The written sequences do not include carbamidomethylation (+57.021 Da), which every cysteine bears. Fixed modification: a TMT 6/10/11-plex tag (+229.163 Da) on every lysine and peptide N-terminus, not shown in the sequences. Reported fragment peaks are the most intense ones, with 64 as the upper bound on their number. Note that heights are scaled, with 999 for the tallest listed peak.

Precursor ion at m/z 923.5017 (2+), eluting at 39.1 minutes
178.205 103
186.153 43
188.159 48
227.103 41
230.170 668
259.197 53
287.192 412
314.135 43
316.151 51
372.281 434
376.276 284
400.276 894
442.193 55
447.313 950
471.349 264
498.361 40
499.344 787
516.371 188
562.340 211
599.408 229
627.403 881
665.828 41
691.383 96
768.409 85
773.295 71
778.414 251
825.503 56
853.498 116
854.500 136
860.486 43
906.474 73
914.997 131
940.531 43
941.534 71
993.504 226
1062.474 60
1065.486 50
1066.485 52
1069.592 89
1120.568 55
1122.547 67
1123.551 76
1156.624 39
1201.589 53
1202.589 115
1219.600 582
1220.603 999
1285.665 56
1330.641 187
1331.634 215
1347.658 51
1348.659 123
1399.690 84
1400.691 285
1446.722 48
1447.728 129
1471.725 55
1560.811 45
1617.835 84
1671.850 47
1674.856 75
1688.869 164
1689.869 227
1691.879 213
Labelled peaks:
376.276: y1+
447.313: y2+
562.340: y3+
691.383: y4+
778.414: y5+
906.474: y6+
993.504: y7+
1122.547: y8+
1219.600: y9+
1347.658: y10+
1446.722: y11+
287.192: b1+
400.276: b2+
499.344: b3+
627.403: b4+
853.498: b6+
940.531: b7+
1399.690: b11+
1201.589: y9-H2O+
1330.641: y10-NH3+
259.197: a1+
372.281: a2+
471.349: a3+
599.408: a4+
825.503: a6+
227.103: internal-PE
314.135: internal-PES
442.193: internal-QPES
230.170: tag ion
1123.551: y8+ isotope
1331.634: y10-NH3+ isotope
First choice: GLVQPESQSEDAK
Match probability: 99%
Other contenders: none
Modifications: only the fixed ones; Formula: C73[13C]8H134N18[15N]2O28; Calculated mass: 1844.9886 Da; Precursor mass error: +0.2 ppm; Explained intensity: 68%; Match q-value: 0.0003; Taxon: Mus musculus; Precursor neutral mass: 1844.989 Da; Order taken from the database: none

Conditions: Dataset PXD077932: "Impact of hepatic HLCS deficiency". This one is from Mus musculus. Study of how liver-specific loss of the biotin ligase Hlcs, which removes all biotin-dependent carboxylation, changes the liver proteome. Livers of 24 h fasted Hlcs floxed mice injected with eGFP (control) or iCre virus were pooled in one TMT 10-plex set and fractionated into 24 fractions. Experimental condition: run type: fraction series; material: liver; genotype: Hlcs floxed; time: 24 h fasted; tmt mix: eGFP-injected control and iCre-injected Hlcs liver knockout; fraction: 15. Proteins were subjected to digestion with trypsin. The measurements used Orbitrap Fusion Lumos as the mass spectrometer and HCD for fragmentation.